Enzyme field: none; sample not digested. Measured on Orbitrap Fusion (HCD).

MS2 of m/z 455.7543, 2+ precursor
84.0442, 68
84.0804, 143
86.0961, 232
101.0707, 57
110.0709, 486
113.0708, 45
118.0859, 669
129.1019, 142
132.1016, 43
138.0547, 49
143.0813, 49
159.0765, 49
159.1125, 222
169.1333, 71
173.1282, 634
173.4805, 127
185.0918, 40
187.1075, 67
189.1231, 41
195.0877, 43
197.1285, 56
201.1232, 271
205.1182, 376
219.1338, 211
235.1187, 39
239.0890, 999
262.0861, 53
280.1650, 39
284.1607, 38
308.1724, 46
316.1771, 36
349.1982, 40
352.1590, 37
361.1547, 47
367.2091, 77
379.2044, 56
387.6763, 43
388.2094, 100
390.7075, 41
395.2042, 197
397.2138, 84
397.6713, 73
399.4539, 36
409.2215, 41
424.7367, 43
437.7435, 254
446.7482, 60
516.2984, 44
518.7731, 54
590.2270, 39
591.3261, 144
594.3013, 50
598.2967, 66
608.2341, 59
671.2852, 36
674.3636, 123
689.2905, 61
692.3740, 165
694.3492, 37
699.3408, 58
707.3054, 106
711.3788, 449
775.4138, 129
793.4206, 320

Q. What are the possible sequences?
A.
- GTVHPVTTV (99%)

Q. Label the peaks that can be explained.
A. 110.0709 imm H; 118.0859 y1; 159.0765 b2; 201.1232 y2-H2O; 219.1338 y2; 367.2091 a4; 388.2094 b8-H2O++; 395.2042 b4; 397.2138 b8++; 446.7482 prec-H2O++; 516.2984 y5; 591.3261 b6; 674.3636 b7-H2O; 692.3740 b7; 775.4138 b8-H2O; 793.4206 b8

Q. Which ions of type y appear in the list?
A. y1, y2 and y5.

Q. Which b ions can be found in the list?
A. b2, b4, b6, b7 and b8.